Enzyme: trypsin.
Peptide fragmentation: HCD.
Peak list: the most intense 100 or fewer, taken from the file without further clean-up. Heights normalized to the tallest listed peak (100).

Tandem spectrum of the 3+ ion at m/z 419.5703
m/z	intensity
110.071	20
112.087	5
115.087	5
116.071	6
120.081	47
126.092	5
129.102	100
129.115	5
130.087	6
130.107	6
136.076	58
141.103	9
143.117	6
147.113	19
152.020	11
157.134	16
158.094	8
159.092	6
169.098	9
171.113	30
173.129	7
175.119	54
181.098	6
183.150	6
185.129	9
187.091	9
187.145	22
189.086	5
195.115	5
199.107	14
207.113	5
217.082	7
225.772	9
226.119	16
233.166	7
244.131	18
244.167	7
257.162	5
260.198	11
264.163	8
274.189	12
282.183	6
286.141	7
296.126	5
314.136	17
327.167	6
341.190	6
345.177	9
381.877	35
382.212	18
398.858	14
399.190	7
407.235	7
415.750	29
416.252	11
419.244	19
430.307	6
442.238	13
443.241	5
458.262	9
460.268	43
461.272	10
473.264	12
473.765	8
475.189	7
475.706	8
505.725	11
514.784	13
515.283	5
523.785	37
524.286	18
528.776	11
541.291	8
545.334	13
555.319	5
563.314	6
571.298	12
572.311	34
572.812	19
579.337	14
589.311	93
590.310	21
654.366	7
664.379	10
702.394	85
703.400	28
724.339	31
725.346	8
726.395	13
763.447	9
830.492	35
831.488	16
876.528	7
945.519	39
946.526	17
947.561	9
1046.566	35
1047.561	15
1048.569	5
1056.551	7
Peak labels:
y4: 589.31
y5: 702.39
y1: 175.12
y3: 460.27
y7: 945.52
y8^2: 523.79
y9^3: 381.88
y8: 1046.57
y6: 830.49
y9^2: 572.31
y6^2: 415.75
y5+i: 703.40
y4+i: 590.31
y9^2+i: 572.81
y9^3+i: 382.21
y8^2+i: 524.29
internal PTD: 314.14
y7+i: 946.53
y6+i: 831.49
y8+i: 1047.56
y8-18^2: 514.78
y4-18: 571.30
y2: 274.19
y7^2: 473.26
y6^2+i: 416.25
y3+i: 461.27
internal TDK: 345.18
internal TDKI: 458.26
y1-17: 158.09
y7^2+i: 473.77
y6-17^2: 407.24
a2: 183.15
y9-18^2: 563.31
internal TDK-18: 327.17
immonium W: 159.09
y8+2i: 1048.57
y8-18^2+i: 515.28
b5: 555.32
internal PTD-18: 296.13
immonium R-17: 112.09
immonium R: 129.12
y2-17: 257.16
Possible peptides:
1. IPTDKIEWVR (confidence 65%)
2. LPTDKIEWVR (confidence 30%)
Leucine and isoleucine cannot be told apart here.